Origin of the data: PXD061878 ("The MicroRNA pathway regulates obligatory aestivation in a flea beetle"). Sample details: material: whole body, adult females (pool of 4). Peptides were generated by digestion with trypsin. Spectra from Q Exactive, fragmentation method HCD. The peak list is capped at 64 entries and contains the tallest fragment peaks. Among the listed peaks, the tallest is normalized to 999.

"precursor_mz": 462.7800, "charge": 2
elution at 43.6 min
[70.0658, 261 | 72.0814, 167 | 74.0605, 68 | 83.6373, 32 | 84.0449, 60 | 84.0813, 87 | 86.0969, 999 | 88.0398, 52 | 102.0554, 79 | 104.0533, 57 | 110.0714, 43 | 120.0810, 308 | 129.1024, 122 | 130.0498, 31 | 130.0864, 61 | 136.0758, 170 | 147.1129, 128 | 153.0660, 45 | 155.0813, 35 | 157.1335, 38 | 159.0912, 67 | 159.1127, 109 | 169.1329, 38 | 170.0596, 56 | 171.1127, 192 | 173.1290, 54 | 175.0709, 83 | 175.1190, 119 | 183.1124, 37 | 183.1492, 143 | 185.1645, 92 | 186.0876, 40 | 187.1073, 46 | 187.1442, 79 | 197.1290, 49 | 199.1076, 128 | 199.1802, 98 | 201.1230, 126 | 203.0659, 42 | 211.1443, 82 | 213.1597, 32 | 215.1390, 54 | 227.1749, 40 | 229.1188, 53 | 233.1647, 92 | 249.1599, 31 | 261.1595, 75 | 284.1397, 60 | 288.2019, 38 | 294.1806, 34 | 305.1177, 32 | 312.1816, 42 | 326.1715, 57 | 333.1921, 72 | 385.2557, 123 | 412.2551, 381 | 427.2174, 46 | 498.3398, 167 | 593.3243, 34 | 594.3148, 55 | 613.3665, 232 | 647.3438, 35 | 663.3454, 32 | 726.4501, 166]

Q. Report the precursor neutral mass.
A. The expression (m/z − 1.00728) × 2 evaluates to 923.545 Da.

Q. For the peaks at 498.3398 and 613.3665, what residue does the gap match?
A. The gap amounts to 115.0267; the matching residue is aspartate (D) at residue mass 115.0269.

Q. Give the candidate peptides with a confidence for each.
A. TPLDLPIR (confidence 99%)

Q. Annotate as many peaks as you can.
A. y1+ at 175.1190, y2+ at 288.2019, y3+ at 385.2557, y4+ at 498.3398, y5+ at 613.3665, y6+ at 726.4501, y7++ at 412.2551, b2+ at 199.1076, b4+ at 427.2174, b3-H2O+ at 294.1806, a1+ at 74.0605, a2+ at 171.1127, internal-PL-CO at 183.1492, internal-LD-CO at 201.1230, internal-PL at 211.1443, internal-LD at 229.1188, internal-PLD at 326.1715, imm(P) at 70.0658, imm(L/I) at 86.0969, imm(D) at 88.0398

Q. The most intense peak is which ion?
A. m/z 86.0969 is imm(L/I): the immonium ion of leucine or isoleucine.

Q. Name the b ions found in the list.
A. b2 and b4.

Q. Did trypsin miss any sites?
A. No missed cleavages.